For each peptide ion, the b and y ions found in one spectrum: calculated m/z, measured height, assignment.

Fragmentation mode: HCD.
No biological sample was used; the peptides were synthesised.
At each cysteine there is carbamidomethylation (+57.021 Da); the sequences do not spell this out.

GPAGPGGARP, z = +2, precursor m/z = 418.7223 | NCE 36
155.081 : 68.0 [b(2)] / 226.119 : 19.0 [b(3)] / 277.656 : 21.0 [y(6)²⁺] / 283.140 : 13.0 [b(4)] / 457.252 : 48.0 [y(5)] /
554.305 : 72.0 [y(6)] / 611.326 : 100.0 [y(7)] / 682.363 : 96.0 [y(8)]

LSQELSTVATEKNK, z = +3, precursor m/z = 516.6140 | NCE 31
147.113 : 14.0 [y(1)] / 201.123 : 40.0 [b(2)] / 261.156 : 19.0 [y(2)] / 310.174 : 8.0 [y(5)²⁺] / 329.182 : 2.0 [b(3)] /
345.693 : 14.0 [y(6)²⁺] / 389.251 : 20.0 [y(3)] / 395.227 : 2.0 [y(7)²⁺] / 445.751 : 11.0 [y(8)²⁺] / 458.225 : 20.0 [b(4)] /
489.267 : 32.0 [y(9)²⁺] / 518.293 : 18.0 [y(4)] / 545.809 : 28.0 [y(10)²⁺] / 571.309 : 6.0 [b(5)] / 610.330 : 48.0 [y(11)²⁺] /
619.341 : 46.0 [y(5)] / 674.359 : 38.0 [y(12)²⁺] / 690.378 : 96.0 [y(6)] / 701.365 : 2.0 [b(13)²⁺] / 717.875 : 100.0 [y(13)²⁺] /
789.446 : 31.0 [y(7)] / 890.494 : 29.0 [y(8)] / 977.526 : 58.0 [y(9)] / 1090.610 : 22.0 [y(10)] / 1219.653 : 14.0 [y(11)]

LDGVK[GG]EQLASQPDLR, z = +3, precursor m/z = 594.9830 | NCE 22
175.119 : 5.0 [y(1)] / 229.118 : 30.0 [b(2)] / 250.645 : 13.0 [y(4)²⁺] / 286.140 : 5.0 [b(3)] / 288.203 : 10.0 [y(2)] /
358.190 : 8.0 [y(6)²⁺] / 385.208 : 14.0 [b(4)] / 393.709 : 4.0 [y(7)²⁺] / 442.727 : 9.0 [b(7)²⁺] / 450.251 : 5.0 [y(8)²⁺] /
499.269 : 17.0 [b(8)²⁺] / 500.283 : 100.0 [y(4)] / 534.788 : 20.0 [b(9)²⁺] / 578.304 : 8.0 [b(10)²⁺] / 578.801 : 5.0 [y(10)²⁺] /
627.346 : 7.0 [b(5)] / 628.341 : 25.0 [y(5)] / 642.333 : 17.0 [b(11)²⁺] / 699.870 : 27.0 [y(11)²⁺] / 715.373 : 78.0 [y(6)] /
777.915 : 44.0 [y(13)²⁺] / 786.410 : 45.0 [y(7)] / 835.429 : 27.0 [y(14)²⁺] / 884.447 : 19.0 [b(7)] / 899.495 : 13.0 [y(8)] /
997.531 : 15.0 [b(8)] / 1068.568 : 9.0 [b(9)] / 1283.659 : 3.0 [b(11)]

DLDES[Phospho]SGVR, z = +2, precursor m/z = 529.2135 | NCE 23
175.119 : 6.0 [y(1)] / 229.118 : 47.0 [b(2)] / 274.187 : 2.0 [y(2)] / 331.209 : 5.0 [y(3)] / 344.145 : 17.0 [b(3)] /
415.158 : 17.0 [y(7)²⁺] / 418.241 : 6.0 [y(4)] / 471.700 : 8.0 [y(8)²⁺] / 473.188 : 5.0 [b(4)] / 585.239 : 17.0 [y(5)] /
714.282 : 15.0 [y(6)] / 829.309 : 100.0 [y(7)]

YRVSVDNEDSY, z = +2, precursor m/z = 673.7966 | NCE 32
182.081 : 77.0 [y(1)] / 269.113 : 49.0 [y(2)] / 320.172 : 14.0 [b(2)] / 360.687 : 1.0 [b(6)²⁺] / 384.140 : 2.0 [y(3)] /
417.709 : 2.0 [b(7)²⁺] / 419.240 : 6.0 [b(3)] / 482.230 : 7.0 [b(8)²⁺] / 506.272 : 14.0 [b(4)] / 583.260 : 3.0 [b(10)²⁺] /
605.341 : 35.0 [b(5)] / 720.367 : 65.0 [b(6)] / 834.410 : 47.0 [b(7)] / 963.453 : 40.0 [b(8)] / 1078.480 : 100.0 [b(9)] /
1165.512 : 26.0 [b(10)] / 1183.523 : 2.0 [y(10)]

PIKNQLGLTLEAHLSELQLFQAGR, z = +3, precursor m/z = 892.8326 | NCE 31
175.119 : 19.1 [y(1)] / 211.144 : 30.9 [b(2)] / 232.140 : 8.8 [y(2)] / 303.178 : 11.8 [y(3)] / 339.239 : 17.7 [b(3)] /
431.236 : 11.8 [y(4)] / 453.282 : 13.2 [b(4)] / 578.305 : 30.9 [y(5)] / 581.341 : 11.8 [b(5)] / 691.389 : 42.7 [y(6)] /
694.425 : 25.0 [b(6)] / 699.878 : 20.6 [y(12)²⁺] / 708.404 : 19.1 [b(13)²⁺] / 735.397 : 13.2 [y(13)²⁺] / 751.446 : 10.3 [b(7)] /
764.946 : 10.3 [b(14)²⁺] / 799.918 : 5.9 [y(14)²⁺] / 808.462 : 4.4 [b(15)²⁺] / 819.447 : 32.3 [y(7)] / 872.983 : 4.4 [b(16)²⁺] /
906.984 : 13.2 [y(16)²⁺] / 929.525 : 2.9 [b(17)²⁺] / 932.531 : 27.9 [y(8)] / 992.037 : 22.1 [y(18)²⁺] / 1048.579 : 16.2 [y(19)²⁺] /
1050.097 : 5.9 [b(19)²⁺] / 1061.574 : 22.1 [y(9)] / 1112.608 : 11.8 [y(20)²⁺] / 1148.606 : 100.0 [y(10)] / 1169.629 : 20.6 [y(21)²⁺] /
1233.677 : 13.2 [y(22)²⁺] / 1261.690 : 57.4 [y(11)] / 1278.742 : 11.8 [b(12)] / 1398.749 : 17.7 [y(12)] / 1469.786 : 11.8 [y(13)] /
1598.828 : 10.3 [y(14)] / 1812.960 : 4.4 [y(16)]

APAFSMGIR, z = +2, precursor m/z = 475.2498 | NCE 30
169.097 : 48.0 [b(2)] / 175.119 : 12.0 [y(1)] / 240.134 : 17.0 [b(3)] / 345.224 : 7.0 [y(3)] / 387.203 : 4.0 [b(4)] /
439.731 : 87.0 [y(8)²⁺] / 476.265 : 12.0 [y(4)] / 563.297 : 52.0 [y(5)] / 710.365 : 75.0 [y(6)] / 781.403 : 100.0 [y(7)] /
878.455 : 12.0 [y(8)]

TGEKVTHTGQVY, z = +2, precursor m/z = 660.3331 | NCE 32
159.076 : 13.0 [b(2)] / 182.081 : 27.0 [y(1)] / 281.150 : 15.0 [y(2)] / 288.119 : 9.0 [b(3)] / 377.198 : 4.0 [b(7)²⁺] /
409.208 : 2.0 [y(3)] / 416.214 : 5.0 [b(4)] / 427.722 : 7.0 [b(8)²⁺] / 456.233 : 12.0 [b(9)²⁺] / 515.282 : 10.0 [b(5)] /
516.777 : 2.0 [y(9)²⁺] / 520.262 : 100.0 [b(10)²⁺] / 567.277 : 2.0 [y(5)] / 569.796 : 24.0 [b(11)²⁺] / 581.299 : 2.0 [y(10)²⁺] /
609.809 : 3.0 [y(11)²⁺] / 616.330 : 4.0 [b(6)] / 704.336 : 6.0 [y(6)] / 753.389 : 13.0 [b(7)] / 805.384 : 7.0 [y(7)] /
854.437 : 5.0 [b(8)] / 904.452 : 7.0 [y(8)] / 911.458 : 7.0 [b(9)] / 1032.547 : 3.0 [y(9)] / 1039.517 : 12.0 [b(10)] /
1138.585 : 2.0 [b(11)] / 1161.590 : 2.0 [y(10)]

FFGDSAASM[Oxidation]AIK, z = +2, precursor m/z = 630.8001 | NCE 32
147.113 : 10.0 [y(1)] / 260.197 : 6.0 [y(2)] / 295.144 : 39.0 [b(2)] / 331.234 : 9.0 [y(3)] / 352.166 : 10.0 [b(3)] /
467.193 : 7.0 [b(4)] / 478.269 : 6.0 [y(4)] / 554.225 : 3.0 [b(5)] / 557.266 : 3.0 [y(11)²⁺] / 565.301 : 20.0 [y(5)] /
625.262 : 4.0 [b(6)] / 636.339 : 29.0 [y(6)] / 707.376 : 19.0 [y(7)] / 794.408 : 30.0 [y(8)] / 909.435 : 15.0 [y(9)] /
966.456 : 100.0 [y(10)] / 1113.525 : 12.0 [y(11)]

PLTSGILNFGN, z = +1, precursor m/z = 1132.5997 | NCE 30
211.144 : 21.0 [b(2)] / 312.192 : 52.0 [b(3)] / 337.151 : 12.0 [y(3)] / 399.224 : 17.0 [b(4)] / 451.194 : 13.0 [y(4)] /
456.245 : 83.0 [b(5)] / 564.278 : 11.0 [y(5)] / 569.329 : 100.0 [b(6)] / 682.413 : 39.0 [b(7)] / 796.456 : 28.0 [b(8)] /
943.525 : 25.0 [b(9)]

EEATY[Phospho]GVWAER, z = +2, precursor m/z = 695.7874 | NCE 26
175.119 : 30.0 [y(1)] / 259.092 : 26.0 [b(2)] / 304.162 : 12.0 [y(2)] / 330.130 : 16.0 [b(3)] / 375.199 : 58.0 [y(3)] /
531.226 : 85.0 [y(8)²⁺] / 561.278 : 79.0 [y(4)] / 566.745 : 100.0 [y(9)²⁺] / 660.346 : 16.0 [y(5)] / 717.368 : 93.0 [y(6)] /
960.398 : 58.0 [y(7)] / 1061.445 : 41.0 [y(8)] / 1132.482 : 34.0 [y(9)]

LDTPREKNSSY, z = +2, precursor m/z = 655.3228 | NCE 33
182.081 : 31.0 [y(1)] / 229.118 : 67.0 [b(2)] / 269.113 : 29.0 [y(2)] / 330.166 : 15.0 [b(3)] / 356.145 : 6.0 [y(3)] /
356.685 : 2.0 [b(6)²⁺] / 420.732 : 2.0 [b(7)²⁺] / 442.217 : 4.0 [y(7)²⁺] / 470.188 : 2.0 [y(4)] / 477.754 : 15.0 [b(8)²⁺] /
490.743 : 24.0 [y(8)²⁺] / 521.270 : 24.0 [b(9)²⁺] / 541.267 : 100.0 [y(9)²⁺] / 564.786 : 20.0 [b(10)²⁺] / 583.320 : 6.0 [b(5)] /
598.283 : 5.0 [y(5)] / 598.781 : 18.0 [y(10)²⁺] / 712.362 : 14.0 [b(6)] / 840.457 : 27.0 [b(7)] / 883.427 : 8.0 [y(7)] /
954.500 : 21.0 [b(8)] / 980.480 : 39.0 [y(8)] / 1041.532 : 8.0 [b(9)] / 1081.527 : 17.0 [y(9)] / 1128.564 : 3.0 [b(10)] /
1196.554 : 15.0 [y(10)]

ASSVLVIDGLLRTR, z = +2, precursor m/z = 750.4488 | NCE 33
159.076 : 2.3 [b(2)] / 175.119 : 27.3 [y(1)] / 246.108 : 6.8 [b(3)] / 276.167 : 8.0 [y(2)] / 345.177 : 17.1 [b(4)] /
458.261 : 26.1 [b(5)] / 521.822 : 11.4 [y(9)²⁺] / 557.329 : 17.1 [b(6)] / 578.364 : 11.4 [y(10)²⁺] / 627.898 : 4.5 [y(11)²⁺] /
670.413 : 5.7 [b(7)] / 671.414 : 8.0 [y(12)²⁺] / 715.457 : 100.0 [y(6)] / 785.440 : 14.8 [b(8)] / 830.484 : 8.0 [y(7)] /
943.568 : 13.6 [y(8)] / 1042.637 : 12.5 [y(9)] / 1155.721 : 8.0 [y(10)]